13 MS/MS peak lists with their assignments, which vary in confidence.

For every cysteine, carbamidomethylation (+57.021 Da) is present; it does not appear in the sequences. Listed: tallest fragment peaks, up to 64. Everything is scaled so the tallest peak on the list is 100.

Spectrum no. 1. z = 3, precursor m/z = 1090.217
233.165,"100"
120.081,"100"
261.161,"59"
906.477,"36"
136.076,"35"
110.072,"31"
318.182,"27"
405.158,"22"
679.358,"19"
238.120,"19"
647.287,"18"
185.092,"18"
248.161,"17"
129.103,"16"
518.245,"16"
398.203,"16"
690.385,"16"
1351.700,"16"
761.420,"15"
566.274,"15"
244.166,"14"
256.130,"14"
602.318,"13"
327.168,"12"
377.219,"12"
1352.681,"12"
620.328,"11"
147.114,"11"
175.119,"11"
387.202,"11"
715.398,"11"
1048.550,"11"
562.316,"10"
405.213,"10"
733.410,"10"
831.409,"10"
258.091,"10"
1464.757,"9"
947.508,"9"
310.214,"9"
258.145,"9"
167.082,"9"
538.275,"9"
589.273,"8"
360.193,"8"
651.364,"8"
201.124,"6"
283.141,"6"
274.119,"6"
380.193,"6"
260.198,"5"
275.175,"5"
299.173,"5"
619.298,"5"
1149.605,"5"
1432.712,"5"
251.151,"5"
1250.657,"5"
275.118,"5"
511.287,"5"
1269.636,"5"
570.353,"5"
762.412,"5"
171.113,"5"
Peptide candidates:
* FLGSPSAAALSDDASLHYITTTTSVAGASNITK as its M+1 isotope: high, 90%
Interpreted peaks: H immonium at 110.072; F immonium at 120.081; y1-H2O at 129.103; Y immonium at 136.076; y1 at 147.114; int. SP-H2O at 167.082; int. LG at 171.113; int. SP at 185.092; int. LS at 201.124; a2 at 233.165; int. PSA-H2O at 238.120; y2 at 248.161; int. LH at 251.151; int. PSA at 256.130; int. LGS at 258.145; b2 at 261.161; int. VAGA at 299.173; b3 at 318.182; int. PSAA at 327.168; a4 at 377.219; b4-H2O at 387.202; int. PSAAA at 398.203; b4 at 405.213; int. PSAAAL at 511.287; y5 at 562.316; y7 at 690.385; y8 at 761.420; y10 at 947.508; y11 at 1048.550; y12 at 1149.605; y13 at 1250.657; y14 at 1351.700

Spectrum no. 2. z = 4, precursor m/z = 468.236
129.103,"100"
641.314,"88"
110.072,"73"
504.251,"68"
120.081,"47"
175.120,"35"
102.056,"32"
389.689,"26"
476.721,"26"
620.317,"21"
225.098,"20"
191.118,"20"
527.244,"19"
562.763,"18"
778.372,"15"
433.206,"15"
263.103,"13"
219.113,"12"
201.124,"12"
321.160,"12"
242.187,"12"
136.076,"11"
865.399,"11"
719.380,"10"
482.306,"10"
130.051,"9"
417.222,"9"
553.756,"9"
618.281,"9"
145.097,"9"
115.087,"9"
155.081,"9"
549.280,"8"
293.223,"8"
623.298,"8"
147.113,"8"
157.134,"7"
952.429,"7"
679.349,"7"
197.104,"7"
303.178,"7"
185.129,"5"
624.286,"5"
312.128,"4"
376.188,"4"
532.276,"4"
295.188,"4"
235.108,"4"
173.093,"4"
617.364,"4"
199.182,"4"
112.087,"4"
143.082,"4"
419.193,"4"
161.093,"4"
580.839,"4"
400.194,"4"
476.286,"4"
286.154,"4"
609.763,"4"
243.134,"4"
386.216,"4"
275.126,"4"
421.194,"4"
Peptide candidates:
* LKFDLEATSSHHSNQR: very high, 99%
Interpreted peaks: E immonium at 102.056; H immonium at 110.072; R-NH3 immonium at 112.087; F immonium at 120.081; int. AT-CO at 145.097; int. AT-H2O at 155.081; int. AT at 173.093; y1 at 175.120; int. SH-CO at 197.104; int. SH at 225.098; int. FD-CO at 235.108; b2 at 242.187; int. LE at 243.134; int. FD at 263.103; int. HH at 275.126; y2-NH3 at 286.154; y2 at 303.178; int. SSH at 312.128; y5++ at 321.160; int. FDL at 376.188; y6++ at 389.689; y3-NH3 at 400.194; y3 at 417.222; y7++ at 433.206; y8++ at 476.721; y4 at 504.251; y9++ at 527.244; y10-H2O++ at 553.756; y10++ at 562.763; b5 at 617.364; y11-H2O++ at 618.281; y5-H2O at 623.298; y5-NH3 at 624.286; y5 at 641.314; y6 at 778.372; y7 at 865.399; y8 at 952.429

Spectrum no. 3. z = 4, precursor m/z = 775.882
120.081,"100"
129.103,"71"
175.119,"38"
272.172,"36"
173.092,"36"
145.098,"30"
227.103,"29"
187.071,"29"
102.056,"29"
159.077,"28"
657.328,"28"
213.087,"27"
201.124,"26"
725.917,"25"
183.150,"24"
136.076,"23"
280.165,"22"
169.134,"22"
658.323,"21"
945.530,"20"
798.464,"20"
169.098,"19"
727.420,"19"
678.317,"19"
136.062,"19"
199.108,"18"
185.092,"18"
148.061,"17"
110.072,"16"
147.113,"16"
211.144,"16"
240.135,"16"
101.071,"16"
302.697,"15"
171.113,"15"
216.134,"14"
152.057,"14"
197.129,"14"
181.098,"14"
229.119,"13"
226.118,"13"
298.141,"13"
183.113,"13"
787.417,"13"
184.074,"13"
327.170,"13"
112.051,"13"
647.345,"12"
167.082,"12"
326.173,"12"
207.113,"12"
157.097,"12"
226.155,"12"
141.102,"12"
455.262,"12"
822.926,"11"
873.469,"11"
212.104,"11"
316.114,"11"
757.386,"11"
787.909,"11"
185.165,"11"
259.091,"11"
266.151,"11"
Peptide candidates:
* TASPAASTS(ph)PVVASFAGTNQDLFANVNKPR as its M+2 isotope: very low, 35%
* TAS(ph)PAASTSPVVASFAGTNQDLFANVNKPR as its M+2 isotope: very low, 25%
* TASPAAS(ph)TSPVVASFAGTNQDLFANVNKPR as its M+2 isotope: very low, 10%
* TASPAASTSPVVAS(ph)FAGTNQDLFANVNKPR as its M+2 isotope: very low, 10%
Same sequence; the site is what is uncertain.
Interpreted peaks for the leading candidate: Q immonium at 101.071; F immonium at 120.081; a2 at 145.098; b2 at 173.092; y1 at 175.119; int. PAA at 240.135; y2 at 272.172; y6 at 727.420; y7 at 798.464; y15++ at 822.926; y8 at 945.530

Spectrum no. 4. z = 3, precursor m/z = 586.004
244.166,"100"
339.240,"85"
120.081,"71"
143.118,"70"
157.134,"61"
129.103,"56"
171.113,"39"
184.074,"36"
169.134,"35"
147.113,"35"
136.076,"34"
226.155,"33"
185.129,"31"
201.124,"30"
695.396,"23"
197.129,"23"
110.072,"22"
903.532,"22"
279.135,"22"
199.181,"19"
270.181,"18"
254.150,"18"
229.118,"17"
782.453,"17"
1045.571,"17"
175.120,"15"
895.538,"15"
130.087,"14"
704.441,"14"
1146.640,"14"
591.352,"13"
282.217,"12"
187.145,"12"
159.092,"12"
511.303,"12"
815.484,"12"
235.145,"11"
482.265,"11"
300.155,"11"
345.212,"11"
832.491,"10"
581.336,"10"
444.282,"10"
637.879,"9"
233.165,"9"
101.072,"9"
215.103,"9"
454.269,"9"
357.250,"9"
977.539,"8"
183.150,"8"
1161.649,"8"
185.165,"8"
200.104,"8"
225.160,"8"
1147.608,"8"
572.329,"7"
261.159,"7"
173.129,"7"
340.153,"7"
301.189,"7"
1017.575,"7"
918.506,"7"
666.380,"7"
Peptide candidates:
* ALVDGFTGVLGTIGLGHK as its M+1 isotope: high, 85%
Interpreted peaks: H immonium at 110.072; F immonium at 120.081; y1-H2O at 129.103; y1-NH3 at 130.087; y1 at 147.113; a2 at 157.134; b2 at 185.129; int. GVL at 270.181; y5 at 511.303; y8 at 782.453; y9 at 895.538

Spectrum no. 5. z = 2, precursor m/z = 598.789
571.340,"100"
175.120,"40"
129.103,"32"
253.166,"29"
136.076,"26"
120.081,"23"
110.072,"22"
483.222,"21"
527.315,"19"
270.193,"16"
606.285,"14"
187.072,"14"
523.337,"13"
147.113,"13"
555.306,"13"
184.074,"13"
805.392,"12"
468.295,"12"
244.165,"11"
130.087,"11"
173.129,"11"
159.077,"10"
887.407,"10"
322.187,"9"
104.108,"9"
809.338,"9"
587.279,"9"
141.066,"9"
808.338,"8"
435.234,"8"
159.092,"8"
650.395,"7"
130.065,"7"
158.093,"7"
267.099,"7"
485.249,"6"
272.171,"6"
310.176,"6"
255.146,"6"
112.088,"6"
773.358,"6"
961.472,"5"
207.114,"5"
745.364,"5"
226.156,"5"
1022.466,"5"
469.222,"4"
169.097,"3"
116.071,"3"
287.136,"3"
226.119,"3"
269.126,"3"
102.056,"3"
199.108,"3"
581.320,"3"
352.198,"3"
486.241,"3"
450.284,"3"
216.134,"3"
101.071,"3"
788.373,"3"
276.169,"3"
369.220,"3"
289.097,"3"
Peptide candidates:
* REEATWNYK: low, 50%
Interpreted peaks: E immonium at 102.056; R-NH3 immonium at 112.088; y1-H2O at 129.103; y1-NH3 at 130.087; Y immonium at 136.076; y1 at 147.113; W immonium at 159.092; b2-NH3 at 269.126; y2 at 310.176; b5 at 587.279; a6 at 745.364; b6 at 773.358; b7 at 887.407; y8-H2O at 1022.466

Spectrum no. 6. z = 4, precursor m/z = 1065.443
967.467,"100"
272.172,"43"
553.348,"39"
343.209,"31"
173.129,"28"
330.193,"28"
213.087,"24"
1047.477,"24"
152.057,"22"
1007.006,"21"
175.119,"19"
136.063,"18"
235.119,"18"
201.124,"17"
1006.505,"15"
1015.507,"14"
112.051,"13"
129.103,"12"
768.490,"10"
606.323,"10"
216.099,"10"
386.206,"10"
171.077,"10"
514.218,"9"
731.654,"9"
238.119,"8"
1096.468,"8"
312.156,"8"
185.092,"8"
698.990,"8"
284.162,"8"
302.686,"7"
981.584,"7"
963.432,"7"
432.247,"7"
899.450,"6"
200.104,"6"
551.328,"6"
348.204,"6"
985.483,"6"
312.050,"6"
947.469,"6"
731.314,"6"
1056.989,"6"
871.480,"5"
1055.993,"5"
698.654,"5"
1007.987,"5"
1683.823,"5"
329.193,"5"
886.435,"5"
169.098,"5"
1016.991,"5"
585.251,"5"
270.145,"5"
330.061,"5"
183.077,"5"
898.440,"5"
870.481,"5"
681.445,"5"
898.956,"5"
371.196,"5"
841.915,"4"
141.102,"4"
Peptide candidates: no peptide assigned

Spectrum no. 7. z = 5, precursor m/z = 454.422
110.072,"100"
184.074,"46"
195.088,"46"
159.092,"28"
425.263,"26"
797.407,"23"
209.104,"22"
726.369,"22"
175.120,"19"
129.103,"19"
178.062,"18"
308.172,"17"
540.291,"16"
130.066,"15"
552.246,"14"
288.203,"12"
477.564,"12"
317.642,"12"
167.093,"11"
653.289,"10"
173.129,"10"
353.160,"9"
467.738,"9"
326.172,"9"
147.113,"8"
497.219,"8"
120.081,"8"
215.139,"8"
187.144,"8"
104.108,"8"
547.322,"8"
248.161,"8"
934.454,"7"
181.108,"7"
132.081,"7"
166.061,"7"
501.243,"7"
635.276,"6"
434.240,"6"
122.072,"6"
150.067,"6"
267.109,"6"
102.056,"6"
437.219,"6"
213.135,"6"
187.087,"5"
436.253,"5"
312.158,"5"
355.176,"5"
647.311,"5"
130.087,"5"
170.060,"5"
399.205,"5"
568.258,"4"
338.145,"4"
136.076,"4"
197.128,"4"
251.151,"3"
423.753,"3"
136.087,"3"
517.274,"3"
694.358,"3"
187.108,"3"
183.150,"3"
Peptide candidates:
* GHLEDTLAHEMVHAWDHLR as its M+1 isotope: very high, 99%
Interpreted peaks: E immonium at 102.056; H immonium at 110.072; W immonium at 159.092; a2 at 167.093; y1 at 175.120; int. AH-CO at 181.108; int. TL-CO at 187.144; b2 at 195.088; int. TL-H2O at 197.128; int. AH at 209.104; y3++ at 213.135; int. TL at 215.139; int. HL at 251.151; int. HE at 267.109; y2 at 288.203; b3 at 308.172; y7+++ at 312.158; int. AHE at 338.145; y5-NH3++ at 355.176; y6++ at 399.205; y3 at 425.263; b4 at 437.219; y7++ at 467.738; y11+++ at 477.564; int. HEMV at 497.219; y12+++ at 501.243; y8++ at 517.274; y4 at 540.291; b5 at 552.246; b6-H2O at 635.276; y10++ at 647.311; b6 at 653.289; y5 at 726.369; y6 at 797.407; y7 at 934.454

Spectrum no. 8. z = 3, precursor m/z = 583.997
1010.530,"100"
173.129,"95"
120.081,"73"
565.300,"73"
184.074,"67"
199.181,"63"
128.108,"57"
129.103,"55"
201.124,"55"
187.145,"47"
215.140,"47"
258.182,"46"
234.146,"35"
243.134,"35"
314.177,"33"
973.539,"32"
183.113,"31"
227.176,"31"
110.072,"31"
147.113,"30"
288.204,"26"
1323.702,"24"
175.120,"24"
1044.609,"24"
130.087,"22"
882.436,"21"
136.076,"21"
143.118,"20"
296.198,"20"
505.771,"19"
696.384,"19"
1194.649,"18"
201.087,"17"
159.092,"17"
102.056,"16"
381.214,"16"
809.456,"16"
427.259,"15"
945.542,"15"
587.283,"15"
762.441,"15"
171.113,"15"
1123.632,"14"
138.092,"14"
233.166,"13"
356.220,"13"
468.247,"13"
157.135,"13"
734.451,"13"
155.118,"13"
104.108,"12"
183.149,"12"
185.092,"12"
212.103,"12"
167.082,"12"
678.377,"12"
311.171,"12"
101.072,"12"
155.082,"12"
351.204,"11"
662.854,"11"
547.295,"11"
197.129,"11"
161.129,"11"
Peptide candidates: no confident match

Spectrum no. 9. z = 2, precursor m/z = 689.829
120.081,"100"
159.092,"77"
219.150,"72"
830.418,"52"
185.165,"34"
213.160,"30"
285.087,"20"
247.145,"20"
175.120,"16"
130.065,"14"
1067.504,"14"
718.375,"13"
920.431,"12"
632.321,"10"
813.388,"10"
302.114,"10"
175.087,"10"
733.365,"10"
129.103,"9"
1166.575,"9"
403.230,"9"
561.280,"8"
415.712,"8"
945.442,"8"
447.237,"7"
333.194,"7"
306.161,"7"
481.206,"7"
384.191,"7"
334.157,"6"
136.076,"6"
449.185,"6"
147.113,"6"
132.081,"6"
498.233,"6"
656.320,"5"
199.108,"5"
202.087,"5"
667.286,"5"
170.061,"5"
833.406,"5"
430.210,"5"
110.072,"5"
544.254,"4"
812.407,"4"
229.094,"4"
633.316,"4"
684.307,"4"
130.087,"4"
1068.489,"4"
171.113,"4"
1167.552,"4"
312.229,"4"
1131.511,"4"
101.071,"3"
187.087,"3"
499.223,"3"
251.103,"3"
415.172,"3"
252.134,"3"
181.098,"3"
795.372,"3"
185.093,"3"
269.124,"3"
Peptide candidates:
* VFWDPTANNWK as its M+1 isotope: very high, 99%
Interpreted peaks: F immonium at 120.081; y1-H2O at 129.103; y1-NH3 at 130.087; y1 at 147.113; W immonium at 159.092; int. PT-CO at 171.113; int. PT-H2O at 181.098; int. PT at 199.108; a2 at 219.150; int. NN at 229.094; b2 at 247.145; int. WD at 302.114; int. FW-CO at 306.161; y2 at 333.194; int. FW at 334.157; int. PTAN at 384.191; int. NNW at 415.172; y7++ at 415.712; y3-NH3 at 430.210; y3 at 447.237; int. FWD at 449.185; int. PTANN at 498.233; y4-NH3 at 544.254; y4 at 561.280; y5 at 632.321; int. PTANNW at 684.307; y6 at 733.365; y7-H2O at 812.407; y7-NH3 at 813.388; y7 at 830.418; y8 at 945.442

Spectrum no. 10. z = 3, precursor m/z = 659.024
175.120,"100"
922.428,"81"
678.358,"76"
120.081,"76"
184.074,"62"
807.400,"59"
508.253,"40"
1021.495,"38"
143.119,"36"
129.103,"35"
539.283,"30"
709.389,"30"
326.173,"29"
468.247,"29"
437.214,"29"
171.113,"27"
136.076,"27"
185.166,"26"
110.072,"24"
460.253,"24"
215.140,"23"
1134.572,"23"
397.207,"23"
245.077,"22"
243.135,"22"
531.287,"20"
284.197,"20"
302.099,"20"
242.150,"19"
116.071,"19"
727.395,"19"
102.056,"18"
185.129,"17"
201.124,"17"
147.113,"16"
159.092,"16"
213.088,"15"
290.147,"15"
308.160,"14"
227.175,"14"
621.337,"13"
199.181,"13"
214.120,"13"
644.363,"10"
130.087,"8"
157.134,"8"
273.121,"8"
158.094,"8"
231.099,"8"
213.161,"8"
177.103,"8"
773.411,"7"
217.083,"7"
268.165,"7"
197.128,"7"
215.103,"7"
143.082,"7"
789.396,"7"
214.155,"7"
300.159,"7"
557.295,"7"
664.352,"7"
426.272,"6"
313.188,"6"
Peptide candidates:
* ETIAAALGILVDEGLAFDR as its M+1 isotope: very high, 99%
Interpreted peaks: a1 at 102.056; F immonium at 120.081; int. AA at 143.082; int. LG-CO at 143.119; int. IA-CO at 157.134; y1-NH3 at 158.094; int. LG at 171.113; y1 at 175.120; int. IA at 185.129; int. LV-CO at 185.166; int. TI-H2O at 197.128; int. IL-CO at 199.181; b2-H2O at 213.088; int. LV at 213.161; int. AAA at 214.120; int. VD at 215.103; int. TI at 215.140; int. DE-CO at 217.083; int. IL at 227.175; b2 at 231.099; int. ALG at 242.150; int. DE at 245.077; y2-NH3 at 273.121; int. LGI at 284.197; y2 at 290.147; int. DEG at 302.099; int. AALG at 313.188; b3-H2O at 326.173; b4-H2O at 397.207; y3 at 437.214; b5-H2O at 468.247; y4 at 508.253; b6-H2O at 539.283; b6 at 557.295; y5 at 621.337; y6 at 678.358; y13++ at 709.389; b8 at 727.395; y7-H2O at 789.396; y7 at 807.400; y8 at 922.428; y9 at 1021.495; y10 at 1134.572

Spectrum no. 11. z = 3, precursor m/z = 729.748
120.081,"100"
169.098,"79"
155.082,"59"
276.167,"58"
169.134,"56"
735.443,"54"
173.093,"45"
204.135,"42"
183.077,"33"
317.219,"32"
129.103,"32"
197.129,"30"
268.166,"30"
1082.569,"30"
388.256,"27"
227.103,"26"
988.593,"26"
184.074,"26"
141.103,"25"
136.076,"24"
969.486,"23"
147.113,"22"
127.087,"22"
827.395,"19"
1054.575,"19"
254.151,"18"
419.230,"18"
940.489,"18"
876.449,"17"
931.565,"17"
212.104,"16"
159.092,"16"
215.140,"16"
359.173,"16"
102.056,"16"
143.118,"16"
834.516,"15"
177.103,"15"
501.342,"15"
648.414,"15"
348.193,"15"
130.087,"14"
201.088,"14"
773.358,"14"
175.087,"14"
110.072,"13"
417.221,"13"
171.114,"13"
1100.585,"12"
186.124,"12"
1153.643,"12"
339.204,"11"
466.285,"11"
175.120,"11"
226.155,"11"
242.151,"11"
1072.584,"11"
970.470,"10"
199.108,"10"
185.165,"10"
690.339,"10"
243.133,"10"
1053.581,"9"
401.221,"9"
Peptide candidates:
* EAGFQ(deam)TRPVLVGPVSFLALGK: moderate, 65%
* EAGFQTR(cit)PVLVGPVSFLALGK: very low, 25%
Same sequence; the site is what is uncertain.
Interpreted peaks for the leading candidate: a1 at 102.056; F immonium at 120.081; int. GP-CO at 127.087; y1-H2O at 129.103; y1-NH3 at 130.087; int. LG-CO at 143.118; y1 at 147.113; int. GP at 155.082; int. PV-CO at 169.134; int. LG at 171.114; a2 at 173.093; b2-H2O at 183.077; y2-H2O at 186.124; int. PV at 197.129; b2 at 201.088; y2 at 204.135; int. ALG at 242.151; int. VGP at 254.151; y3 at 317.219; int. SFL at 348.193; y4 at 388.256; int. SFLA at 419.230; y9++ at 466.285; y5 at 501.342; y6 at 648.414; y7 at 735.443; b7-H2O at 773.358; y8 at 834.516; y9 at 931.565; b9-H2O at 969.486; b9-NH3 at 970.470; y10 at 988.593; a10 at 1072.584; b10-H2O at 1082.569; b10 at 1100.585

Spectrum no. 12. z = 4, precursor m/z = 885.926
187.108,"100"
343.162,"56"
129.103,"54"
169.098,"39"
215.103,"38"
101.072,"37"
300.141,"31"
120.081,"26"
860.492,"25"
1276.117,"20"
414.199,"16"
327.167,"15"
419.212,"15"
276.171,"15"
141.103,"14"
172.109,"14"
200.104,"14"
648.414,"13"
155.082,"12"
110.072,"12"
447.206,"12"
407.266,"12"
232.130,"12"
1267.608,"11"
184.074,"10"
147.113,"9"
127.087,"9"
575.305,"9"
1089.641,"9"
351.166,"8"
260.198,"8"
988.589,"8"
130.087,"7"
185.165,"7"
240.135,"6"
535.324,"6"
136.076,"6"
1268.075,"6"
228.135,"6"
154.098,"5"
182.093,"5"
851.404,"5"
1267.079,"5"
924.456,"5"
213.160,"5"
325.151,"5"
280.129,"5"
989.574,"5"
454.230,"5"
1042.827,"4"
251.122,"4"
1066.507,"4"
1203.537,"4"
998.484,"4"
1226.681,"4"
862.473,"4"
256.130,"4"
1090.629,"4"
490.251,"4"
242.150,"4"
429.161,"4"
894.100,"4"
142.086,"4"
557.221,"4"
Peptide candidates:
* DVQAPAMFKPSDEQFFEDETHTKPDIQFLK as its M+2 isotope: high, 90%
Interpreted peaks: Q immonium at 101.072; H immonium at 110.072; F immonium at 120.081; y1-H2O at 129.103; y1-NH3 at 130.087; int. AP-CO at 141.103; y1 at 147.113; int. AP at 169.098; int. QA-CO at 172.109; a2 at 187.108; int. QA at 200.104; b2 at 215.103; int. VQ at 228.135; int. APA at 240.135; int. IQ at 242.150; y2 at 260.198; int. FK at 276.171; int. PAM at 300.141; b3-H2O at 325.151; b3 at 343.162; y3 at 407.266; b4 at 414.199; int. PSDE at 429.161; int. PAMF at 447.206; int. PDIQ at 454.230; y4 at 535.324; int. PSDEQ at 557.221; int. PAMFK at 575.305; y5 at 648.414; y7 at 860.492; y15++ at 924.456; y8 at 988.589; y9 at 1089.641; y10 at 1226.681; y21-H2O++ at 1267.079; y21-NH3++ at 1267.608; y21++ at 1276.117

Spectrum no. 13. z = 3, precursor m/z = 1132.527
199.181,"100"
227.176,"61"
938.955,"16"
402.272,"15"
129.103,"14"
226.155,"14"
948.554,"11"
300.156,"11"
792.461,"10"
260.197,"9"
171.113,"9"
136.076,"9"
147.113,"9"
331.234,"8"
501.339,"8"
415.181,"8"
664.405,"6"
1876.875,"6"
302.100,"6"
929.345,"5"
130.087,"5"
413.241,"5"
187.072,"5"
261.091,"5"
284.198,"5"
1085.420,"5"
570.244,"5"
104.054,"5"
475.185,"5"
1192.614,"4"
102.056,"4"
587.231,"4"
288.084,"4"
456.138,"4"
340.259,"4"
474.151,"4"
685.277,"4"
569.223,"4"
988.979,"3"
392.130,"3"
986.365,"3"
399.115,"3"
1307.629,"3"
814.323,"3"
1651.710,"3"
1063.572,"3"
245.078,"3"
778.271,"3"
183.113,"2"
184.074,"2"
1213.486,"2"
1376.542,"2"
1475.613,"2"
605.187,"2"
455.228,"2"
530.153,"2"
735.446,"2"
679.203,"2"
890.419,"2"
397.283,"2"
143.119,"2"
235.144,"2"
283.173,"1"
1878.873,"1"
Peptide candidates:
* LILGEDGDMMEVDVPKGGDDDEDGVGAYVAALK as its M+2 isotope: very high, 99%
Interpreted peaks: E immonium at 102.056; M immonium at 104.054; y1-H2O at 129.103; y1-NH3 at 130.087; Y immonium at 136.076; int. LG-CO at 143.119; y1 at 147.113; int. LG at 171.113; int. GE at 187.072; a2 at 199.181; int. PK at 226.155; b2 at 227.176; int. ED at 245.078; y2 at 260.197; int. ME at 261.091; int. ILG at 284.198; int. DGD at 288.084; int. LGE at 300.156; int. GED at 302.100; y3 at 331.234; b3 at 340.259; int. MME at 392.130; b4 at 397.283; y4 at 402.272; int. ILGE at 413.241; int. LGED at 415.181; int. PKGGD at 455.228; int. MEVD at 475.185; y5 at 501.339; y6 at 664.405; y7 at 735.446; y8 at 792.461; y18++ at 890.419; y19++ at 938.955; y10 at 948.554; y11 at 1063.572; y12 at 1192.614; y13 at 1307.629; y19 at 1876.875

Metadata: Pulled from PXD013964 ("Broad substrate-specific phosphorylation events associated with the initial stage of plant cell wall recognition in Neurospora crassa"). Sample: Neurospora crassa. The proteins had been digested by trypsin. The data come from Q Exactive.